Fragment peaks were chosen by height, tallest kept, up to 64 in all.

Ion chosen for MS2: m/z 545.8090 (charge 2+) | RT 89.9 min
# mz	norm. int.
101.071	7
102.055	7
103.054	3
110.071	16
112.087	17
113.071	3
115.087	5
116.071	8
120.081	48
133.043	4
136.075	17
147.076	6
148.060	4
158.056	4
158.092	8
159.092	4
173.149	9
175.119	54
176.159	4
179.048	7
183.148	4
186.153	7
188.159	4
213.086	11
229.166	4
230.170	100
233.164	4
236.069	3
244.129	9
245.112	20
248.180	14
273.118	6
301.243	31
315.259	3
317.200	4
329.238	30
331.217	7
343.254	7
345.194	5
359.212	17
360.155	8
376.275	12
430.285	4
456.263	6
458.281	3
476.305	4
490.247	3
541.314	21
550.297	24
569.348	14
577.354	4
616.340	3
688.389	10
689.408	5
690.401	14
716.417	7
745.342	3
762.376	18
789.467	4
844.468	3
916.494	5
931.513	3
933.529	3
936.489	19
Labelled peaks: {"175.119": "y1", "550.297": "y4", "762.376": "y6", "329.238": "b1", "541.314": "b3", "688.389": "b4", "916.494": "b6", "158.092": "y1-NH3", "273.118": "y2-NH3", "301.243": "a1", "360.155": "internal PDF", "112.087": "Imm-R-NH3", "120.081": "Imm-F", "230.170": "cleaved tag"}
Candidate: [TMT6plex]-VPDFLDR
Assignment confidence: 80%
Competing matches: nothing close

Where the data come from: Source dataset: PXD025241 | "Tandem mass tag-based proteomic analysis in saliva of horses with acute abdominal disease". Biological source: Equus caballus. Sample conditions: material: saliva; mixed conditions: acute abdominal disease and healthy horses with pooled internal standard. Enzyme used for proteolysis: trypsin. These spectra were measured on Q Exactive Plus.